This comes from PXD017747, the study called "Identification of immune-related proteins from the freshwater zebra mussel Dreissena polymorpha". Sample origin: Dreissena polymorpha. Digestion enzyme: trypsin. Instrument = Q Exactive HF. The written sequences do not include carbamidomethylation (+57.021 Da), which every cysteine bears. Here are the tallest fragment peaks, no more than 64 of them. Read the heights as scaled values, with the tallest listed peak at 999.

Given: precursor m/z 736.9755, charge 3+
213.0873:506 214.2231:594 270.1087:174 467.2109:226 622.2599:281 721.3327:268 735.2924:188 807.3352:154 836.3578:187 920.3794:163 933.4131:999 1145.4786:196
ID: KTCNACANSGPDPDVNCSNK (probable, 90%)
Mods: only the fixed ones
Theoretical neutral mass: 2207.8994 Da
Mass error: +2.4 ppm
Matched intensity: 81%
Order taken from the database: K1-C6, A7-N8, S9-G10, P11-D12, N16-K20
Fragment ions:
* 622.2599 = y5
* 721.3327 = y6
* 836.3578 = y7
* 933.4131 = y8
* 467.2109 = y8²⁺
* 1145.4786 = y10
* 735.2924 = b6
* 920.3794 = b8
* 213.0873 = internal-PD
* 270.1087 = internal-GPD